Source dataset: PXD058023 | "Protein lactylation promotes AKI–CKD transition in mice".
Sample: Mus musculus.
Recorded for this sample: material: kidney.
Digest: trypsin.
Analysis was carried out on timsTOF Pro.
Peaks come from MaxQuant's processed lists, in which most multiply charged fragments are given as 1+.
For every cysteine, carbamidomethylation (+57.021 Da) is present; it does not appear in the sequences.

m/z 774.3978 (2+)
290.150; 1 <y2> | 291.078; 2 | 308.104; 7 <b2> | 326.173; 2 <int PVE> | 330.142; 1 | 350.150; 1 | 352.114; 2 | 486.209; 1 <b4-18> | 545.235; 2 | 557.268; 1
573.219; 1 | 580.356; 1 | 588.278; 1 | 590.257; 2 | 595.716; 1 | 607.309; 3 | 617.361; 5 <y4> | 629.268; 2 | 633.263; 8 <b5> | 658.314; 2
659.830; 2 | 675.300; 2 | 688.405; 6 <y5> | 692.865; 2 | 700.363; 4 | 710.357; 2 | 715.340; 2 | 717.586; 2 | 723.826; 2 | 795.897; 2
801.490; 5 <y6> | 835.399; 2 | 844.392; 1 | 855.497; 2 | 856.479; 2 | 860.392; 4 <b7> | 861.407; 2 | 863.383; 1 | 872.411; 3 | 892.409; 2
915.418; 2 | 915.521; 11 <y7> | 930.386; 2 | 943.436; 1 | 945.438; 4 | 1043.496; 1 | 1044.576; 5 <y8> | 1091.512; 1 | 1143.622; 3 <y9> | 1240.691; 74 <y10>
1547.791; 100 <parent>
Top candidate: FCPVENIAK[hydroxyisobutyryl]IDR, probable, 90%
PTMs: hydroxyisobutyrylation on K9
Formula: C68H110N18O21S
Theoretical neutral mass: 1546.7814 Da
Precursor error: -0.2 ppm
Bond coverage: 8 of 11
Protein: Mitochondrial-processing peptidase subunit alpha (Pmpca, Q9DC61)
Order not fixed by the main ion series: F1-C2, K9-I10, D11-R12